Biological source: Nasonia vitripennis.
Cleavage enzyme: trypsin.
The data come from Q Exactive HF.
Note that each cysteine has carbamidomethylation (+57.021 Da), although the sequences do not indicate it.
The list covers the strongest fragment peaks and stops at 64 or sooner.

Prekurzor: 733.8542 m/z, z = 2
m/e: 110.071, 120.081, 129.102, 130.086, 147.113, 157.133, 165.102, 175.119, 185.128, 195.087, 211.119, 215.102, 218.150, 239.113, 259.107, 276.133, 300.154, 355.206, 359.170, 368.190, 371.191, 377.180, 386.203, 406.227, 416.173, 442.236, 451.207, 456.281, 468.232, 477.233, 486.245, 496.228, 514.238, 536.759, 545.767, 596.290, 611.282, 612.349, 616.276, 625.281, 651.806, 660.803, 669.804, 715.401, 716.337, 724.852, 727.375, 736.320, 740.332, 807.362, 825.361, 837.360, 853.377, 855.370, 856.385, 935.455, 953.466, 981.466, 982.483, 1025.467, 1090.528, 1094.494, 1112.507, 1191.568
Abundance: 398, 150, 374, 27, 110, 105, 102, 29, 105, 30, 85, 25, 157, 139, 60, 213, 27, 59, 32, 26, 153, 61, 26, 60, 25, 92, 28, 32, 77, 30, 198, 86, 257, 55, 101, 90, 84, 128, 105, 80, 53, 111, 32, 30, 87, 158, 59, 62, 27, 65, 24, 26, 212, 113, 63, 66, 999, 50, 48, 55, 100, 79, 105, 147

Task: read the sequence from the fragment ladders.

At charge 2+, a precursor m/z of 733.8542 gives a neutral mass of 1465.694 Da.

y series, C-terminal end first, starting from the mass of water plus a proton (19.018):
y1 147.113: +128.095 = K
y2 218.150: +71.037 = A
y3 355.206: +137.056 = H
y4 442.236: +87.030 = S
y6 612.349: +170.113 = a gap that could be A + V, or G + L/I
y7 727.375: +115.026 = maybe D
y9 953.466: +226.091 = a gap that could be E + P
y10 1090.528: +137.062 = H
y11 1191.568: +101.040 = T
What remains between the final y ion and the whole peptide (MH+)? 275.13 = a gap that could be F + Q, or K + M(+15.99)

We read the b series from the N-terminus, starting from a proton (1.007):
b2 276.133: +275.126 = a gap that could be F + Q, or K + M(+15.99)
b3 377.180: +101.047 = T
b4 514.238: +137.058 = H
b5 611.282: +97.044 = P
b6 740.332: +129.050 = E
b7 855.370: +115.038 = maybe D
b9 1025.467: +170.097 = a gap that could be A + V, or G + L/I
b10 1112.507: +87.040 = S
Remaining mass between the last b ion and MH+ - H2O: 336.18 = an unread stretch

These steps get as far as (275.126 Da)THPE(115.038 Da)(170.097 Da)SHAK, leaving the gaps open.

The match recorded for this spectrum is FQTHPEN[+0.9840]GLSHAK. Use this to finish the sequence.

FQ weighs 275.127, for the gap of 275.126.
N[+0.9840] weighs 115.027, for the gap of 115.038.
GL weighs 170.106, for the gap of 170.097.
Peptide mass: 1465.695 Da (calculated).

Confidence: near certain
Fragment ions:
* 110.07 = imm. H
* 120.08 = imm. F
* 129.10 = y(1)-H2O
* 130.09 = y(1)-NH3
* 147.11 = y(1)
* 211.12 = internal TH-CO
* 218.15 = y(2)
* 239.11 = internal TH
* 259.11 = b(2)-NH3
* 276.13 = b(2)
* 355.21 = y(3)
* 359.17 = b(3)-H2O
* 377.18 = b(3)
* 442.24 = y(4)
* 468.23 = y(9)-H2O^2+
* 477.23 = y(9)^2+
* 486.25 = a(4)
* 496.23 = b(4)-H2O
* 514.24 = b(4)
* 536.76 = y(10)-H2O^2+
* 545.77 = y(10)^2+
* 596.29 = y(11)^2+
* 611.28 = b(5)
* 612.35 = y(6)
* 616.28 = b(11)-H2O^2+
* 625.28 = b(11)^2+
* 651.81 = b(12)-H2O^2+
* 660.80 = b(12)^2+
* 724.85 = prec-H2O^2+
* 727.38 = y(7)
* 740.33 = b(6)
* 837.36 = b(7)-H2O
* 855.37 = b(7)
* 935.46 = y(9)-H2O
* 953.47 = y(9)
* 1025.47 = b(9)
* 1090.53 = y(10)
* 1094.49 = b(10)-H2O
* 1112.51 = b(10)
* 1191.57 = y(11)